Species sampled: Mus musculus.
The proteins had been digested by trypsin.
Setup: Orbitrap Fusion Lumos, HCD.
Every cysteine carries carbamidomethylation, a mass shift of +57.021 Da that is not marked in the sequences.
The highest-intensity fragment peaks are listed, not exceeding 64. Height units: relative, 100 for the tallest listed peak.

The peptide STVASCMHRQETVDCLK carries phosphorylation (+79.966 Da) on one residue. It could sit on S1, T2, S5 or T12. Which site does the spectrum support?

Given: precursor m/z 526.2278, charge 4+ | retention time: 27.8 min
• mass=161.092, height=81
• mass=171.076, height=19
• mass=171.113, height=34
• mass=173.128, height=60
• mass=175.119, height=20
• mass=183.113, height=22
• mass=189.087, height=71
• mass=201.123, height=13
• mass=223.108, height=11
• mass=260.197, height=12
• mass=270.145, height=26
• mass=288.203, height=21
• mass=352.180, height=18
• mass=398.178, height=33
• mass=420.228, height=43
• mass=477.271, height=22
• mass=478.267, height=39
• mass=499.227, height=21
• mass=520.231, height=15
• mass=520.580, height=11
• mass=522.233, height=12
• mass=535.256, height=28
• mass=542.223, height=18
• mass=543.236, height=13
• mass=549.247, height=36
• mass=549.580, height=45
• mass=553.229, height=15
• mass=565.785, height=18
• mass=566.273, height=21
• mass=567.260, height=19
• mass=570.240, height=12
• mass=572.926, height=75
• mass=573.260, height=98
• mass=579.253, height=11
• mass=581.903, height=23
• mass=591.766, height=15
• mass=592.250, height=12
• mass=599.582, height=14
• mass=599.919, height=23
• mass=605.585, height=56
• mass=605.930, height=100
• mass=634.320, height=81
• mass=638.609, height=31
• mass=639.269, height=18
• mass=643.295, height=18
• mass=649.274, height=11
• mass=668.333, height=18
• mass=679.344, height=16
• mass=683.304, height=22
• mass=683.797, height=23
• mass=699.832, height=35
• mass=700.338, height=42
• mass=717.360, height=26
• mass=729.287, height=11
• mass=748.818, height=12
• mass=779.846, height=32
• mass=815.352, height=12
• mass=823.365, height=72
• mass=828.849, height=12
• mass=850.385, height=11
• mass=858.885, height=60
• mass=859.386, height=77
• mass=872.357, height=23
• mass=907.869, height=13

The modified residue is T12: STVASCMHRQET[+79.9663]VDCLK. T12 fits y10^2 at 683.304, y6 at 815.352 and y12^2 at 828.849; the alternative, S5, fails to. Modification at T12 explains b2 at 189.087, y14^3 at 605.585 and y15^3 at 638.609; modification at T2 does not. On the basis of b2 at 189.087, y14^3 at 605.585 and y15^3 at 638.609, the site that fits is T12, not S1.

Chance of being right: 99%
Ion assignments:
  161.09 a2
  171.08 b2-18
  171.11 int. VA
  173.13 int. TV-28
  183.11 int. TV-18
  189.09 b2
  201.12 int. TV
  260.20 y2
  270.15 b3-18
  420.23 y3
  535.26 y4
  565.79 y9-98^2
  581.90 y13^3
  605.59 y14^3
  634.32 y5
  638.61 y15^3
  683.30 y10^2
  699.83 y11-98^2
  700.34 y11-98^2+i
  717.36 y6-98
  748.82 y11^2
  779.85 y12-98^2
  815.35 y6
  823.37 y13-98^2
  828.85 y12^2
  858.89 y14-98^2
  859.39 y14-98^2+i
  872.36 y13^2
  907.87 y14^2